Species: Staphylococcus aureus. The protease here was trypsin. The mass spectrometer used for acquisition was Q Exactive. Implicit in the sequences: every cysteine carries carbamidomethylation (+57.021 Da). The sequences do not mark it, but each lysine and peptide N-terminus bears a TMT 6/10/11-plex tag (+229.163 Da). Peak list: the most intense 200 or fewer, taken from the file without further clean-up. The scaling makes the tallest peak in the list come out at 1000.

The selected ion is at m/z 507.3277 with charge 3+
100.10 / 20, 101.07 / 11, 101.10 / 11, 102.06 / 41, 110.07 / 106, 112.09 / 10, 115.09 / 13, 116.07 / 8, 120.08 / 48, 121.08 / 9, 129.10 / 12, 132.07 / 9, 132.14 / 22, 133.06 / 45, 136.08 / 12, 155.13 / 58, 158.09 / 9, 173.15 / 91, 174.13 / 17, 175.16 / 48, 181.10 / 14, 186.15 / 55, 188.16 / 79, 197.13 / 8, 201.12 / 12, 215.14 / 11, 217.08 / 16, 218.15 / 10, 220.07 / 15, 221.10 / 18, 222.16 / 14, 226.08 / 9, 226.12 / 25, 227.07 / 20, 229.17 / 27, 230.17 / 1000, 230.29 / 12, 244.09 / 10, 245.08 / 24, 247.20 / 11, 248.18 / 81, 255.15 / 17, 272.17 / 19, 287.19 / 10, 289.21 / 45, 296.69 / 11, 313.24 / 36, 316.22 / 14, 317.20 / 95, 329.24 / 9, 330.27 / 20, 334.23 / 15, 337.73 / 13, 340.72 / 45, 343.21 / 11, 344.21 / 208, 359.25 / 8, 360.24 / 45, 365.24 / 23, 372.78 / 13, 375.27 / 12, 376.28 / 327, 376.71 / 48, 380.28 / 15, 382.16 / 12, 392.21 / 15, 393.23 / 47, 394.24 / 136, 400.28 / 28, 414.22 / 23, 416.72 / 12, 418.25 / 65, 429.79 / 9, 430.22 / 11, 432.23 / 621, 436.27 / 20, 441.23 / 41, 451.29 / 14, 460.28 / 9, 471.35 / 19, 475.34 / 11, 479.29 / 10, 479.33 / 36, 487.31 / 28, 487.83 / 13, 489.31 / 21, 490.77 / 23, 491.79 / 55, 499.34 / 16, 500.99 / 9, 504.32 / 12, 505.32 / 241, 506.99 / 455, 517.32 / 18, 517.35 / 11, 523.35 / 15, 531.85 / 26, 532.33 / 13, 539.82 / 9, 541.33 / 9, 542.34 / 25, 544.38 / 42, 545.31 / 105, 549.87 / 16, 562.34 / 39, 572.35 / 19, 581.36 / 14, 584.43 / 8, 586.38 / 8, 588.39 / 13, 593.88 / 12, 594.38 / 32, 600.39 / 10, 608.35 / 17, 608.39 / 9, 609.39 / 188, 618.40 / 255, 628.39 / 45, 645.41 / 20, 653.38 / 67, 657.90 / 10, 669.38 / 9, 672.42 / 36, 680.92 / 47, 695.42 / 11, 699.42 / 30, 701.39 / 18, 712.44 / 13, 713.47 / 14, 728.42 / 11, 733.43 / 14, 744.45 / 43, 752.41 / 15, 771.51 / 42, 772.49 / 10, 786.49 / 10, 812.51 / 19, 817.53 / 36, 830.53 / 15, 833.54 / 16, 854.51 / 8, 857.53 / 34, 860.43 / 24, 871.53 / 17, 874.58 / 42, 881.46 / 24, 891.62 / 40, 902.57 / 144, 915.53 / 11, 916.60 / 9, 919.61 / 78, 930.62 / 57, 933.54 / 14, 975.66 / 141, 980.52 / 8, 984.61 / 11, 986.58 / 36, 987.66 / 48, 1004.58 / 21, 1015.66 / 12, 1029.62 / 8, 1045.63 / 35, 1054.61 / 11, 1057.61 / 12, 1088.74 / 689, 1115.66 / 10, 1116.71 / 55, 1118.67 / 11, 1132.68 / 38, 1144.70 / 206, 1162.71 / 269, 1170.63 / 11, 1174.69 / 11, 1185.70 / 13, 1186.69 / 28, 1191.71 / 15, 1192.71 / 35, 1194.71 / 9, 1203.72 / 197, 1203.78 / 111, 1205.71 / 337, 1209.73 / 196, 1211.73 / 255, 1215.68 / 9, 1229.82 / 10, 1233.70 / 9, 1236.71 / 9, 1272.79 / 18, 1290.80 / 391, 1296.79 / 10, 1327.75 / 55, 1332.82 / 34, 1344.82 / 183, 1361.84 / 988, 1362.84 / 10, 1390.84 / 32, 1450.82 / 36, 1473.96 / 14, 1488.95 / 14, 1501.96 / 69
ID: SDLKLEK
Reliability: weak, 60%
Alternative assignments: SDIKIEK - weak, 40%
I/L variants: identical fragment masses.
Peak labels (best match): y(1) 376.28; y(2) 505.32; y(3) 618.40; y(4) 975.66; y(5) 1088.74; y(6) 1203.78; b(1) 317.20; b(2) 432.23; b(3) 545.31; b(4) 902.57; b(5) 1015.66; b(6) 1144.70; y(1)-NH3 359.25; y(2)-H2O 487.31; y(3)-H2O 600.39; y(4)-H2O^2+ 479.33; y(6)-NH3^2+ 593.88; b(2)-H2O 414.22; a(1) 289.21; a(3) 517.32; a(4) 874.58; a(5) 987.66; a(6) 1116.71; int(LKL) 584.43; int(DLK) 586.38; int(LKLE) 713.47; imm(E) 102.06; cleaved tag 230.17